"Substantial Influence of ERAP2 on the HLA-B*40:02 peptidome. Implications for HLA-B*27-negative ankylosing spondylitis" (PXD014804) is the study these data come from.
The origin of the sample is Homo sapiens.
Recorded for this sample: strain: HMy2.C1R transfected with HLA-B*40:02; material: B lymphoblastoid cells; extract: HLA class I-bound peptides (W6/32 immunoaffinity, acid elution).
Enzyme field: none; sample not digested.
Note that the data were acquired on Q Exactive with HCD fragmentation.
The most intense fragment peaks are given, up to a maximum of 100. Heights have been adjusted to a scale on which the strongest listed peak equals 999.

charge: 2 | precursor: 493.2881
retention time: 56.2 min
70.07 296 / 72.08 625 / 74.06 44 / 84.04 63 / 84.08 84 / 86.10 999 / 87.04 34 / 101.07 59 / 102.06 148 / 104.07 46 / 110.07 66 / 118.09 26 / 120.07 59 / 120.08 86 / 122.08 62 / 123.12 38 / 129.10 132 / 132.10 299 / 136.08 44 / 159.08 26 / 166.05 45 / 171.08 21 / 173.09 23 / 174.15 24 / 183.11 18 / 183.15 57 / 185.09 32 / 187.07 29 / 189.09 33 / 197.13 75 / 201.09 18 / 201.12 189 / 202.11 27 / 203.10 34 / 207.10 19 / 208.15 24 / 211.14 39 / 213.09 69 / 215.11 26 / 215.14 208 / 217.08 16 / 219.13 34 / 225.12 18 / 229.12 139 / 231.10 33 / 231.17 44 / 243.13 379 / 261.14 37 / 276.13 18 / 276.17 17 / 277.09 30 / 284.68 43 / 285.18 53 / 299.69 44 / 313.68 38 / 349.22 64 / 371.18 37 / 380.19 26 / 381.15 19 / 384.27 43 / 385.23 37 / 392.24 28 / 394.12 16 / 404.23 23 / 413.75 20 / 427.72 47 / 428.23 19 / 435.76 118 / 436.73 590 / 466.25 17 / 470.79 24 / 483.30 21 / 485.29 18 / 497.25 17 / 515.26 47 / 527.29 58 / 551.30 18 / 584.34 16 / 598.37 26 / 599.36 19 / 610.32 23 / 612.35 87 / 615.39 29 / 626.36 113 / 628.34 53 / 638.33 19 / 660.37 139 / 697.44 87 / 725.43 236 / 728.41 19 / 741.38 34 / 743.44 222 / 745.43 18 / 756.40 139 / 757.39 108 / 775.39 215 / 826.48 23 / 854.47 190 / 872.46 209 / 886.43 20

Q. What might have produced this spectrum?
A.
1) LEQRVVEL (prob. 98%)

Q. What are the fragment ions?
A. 72.08 -> imm. V, 84.04 -> imm. E-H2O, 86.10 -> imm. L/I, 101.07 -> imm. Q, 102.06 -> imm. E, 132.10 -> y1, 201.12 -> VE-CO internal, 215.14 -> a2, 225.12 -> b2-H2O, 229.12 -> VE internal, 243.13 -> b2, 261.14 -> y2, 313.68 -> b5++, 428.23 -> y7-NH3++, 483.30 -> QRVV internal, 527.29 -> b4, 615.39 -> y5, 626.36 -> b5, 697.44 -> a6, 725.43 -> b6, 743.44 -> y6, 826.48 -> a7, 854.47 -> b7

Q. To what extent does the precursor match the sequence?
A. We calculate m/z 493.2875, so the error is +1.3 ppm.